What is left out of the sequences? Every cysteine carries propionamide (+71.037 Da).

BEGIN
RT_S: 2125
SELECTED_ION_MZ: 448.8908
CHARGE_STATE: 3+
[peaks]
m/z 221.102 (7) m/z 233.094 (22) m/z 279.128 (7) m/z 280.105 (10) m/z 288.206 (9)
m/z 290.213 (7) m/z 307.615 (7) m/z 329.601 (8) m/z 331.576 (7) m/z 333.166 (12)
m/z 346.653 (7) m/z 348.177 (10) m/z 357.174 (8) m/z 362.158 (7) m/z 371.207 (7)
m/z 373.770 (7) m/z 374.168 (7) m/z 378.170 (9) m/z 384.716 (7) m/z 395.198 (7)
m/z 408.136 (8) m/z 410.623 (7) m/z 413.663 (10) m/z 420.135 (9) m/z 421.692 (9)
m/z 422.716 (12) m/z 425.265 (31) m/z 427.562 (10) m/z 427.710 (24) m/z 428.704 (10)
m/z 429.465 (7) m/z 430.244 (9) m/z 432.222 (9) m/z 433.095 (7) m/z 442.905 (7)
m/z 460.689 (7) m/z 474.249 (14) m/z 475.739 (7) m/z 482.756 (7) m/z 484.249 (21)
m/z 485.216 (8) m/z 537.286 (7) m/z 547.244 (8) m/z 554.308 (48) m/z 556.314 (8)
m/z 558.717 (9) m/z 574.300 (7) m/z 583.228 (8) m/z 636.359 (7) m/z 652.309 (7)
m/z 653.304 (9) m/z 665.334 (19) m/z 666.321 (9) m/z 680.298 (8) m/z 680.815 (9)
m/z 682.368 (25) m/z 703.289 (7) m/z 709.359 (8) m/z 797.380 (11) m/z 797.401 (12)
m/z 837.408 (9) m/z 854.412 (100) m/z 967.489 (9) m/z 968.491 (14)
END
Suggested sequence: YDVIGDQEHLR
Match probability: 99%
Modifications: none
Formula: C58H89N17O20
Calculated mass: 1343.6470 Da
From protein: Rap1 GTPase-activating protein 1 (RAP1GAP, P47736)
Location: 118-128
Taxon: Homo sapiens
Measured neutral mass: 1343.651 Da
Residues whose order the peaks leave open: Y1-V3, L10-R11
Marked peaks: 288.206 y2+ +LR, 425.265 y3+ +H, 554.308 y4+ +E, 682.368 y5+ +Q, 797.380 y6+ +D, 854.412 y7+ +G, 427.710 y7++, 967.489 y8+ +I, 484.249 y8++, 378.170 b3+ +YDV, 537.286 y4-NH3+, 665.334 y5-NH3+, 333.166 y5-NH3++, 475.739 y8-NH3++

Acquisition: Origin (species): Homo sapiens. Experimental condition: material: cerebral cortex; clinical group: chronic traumatic encephalopathy; extract: sarkosyl-insoluble fraction. Protease: trypsin. MS instrument: timsTOF Pro.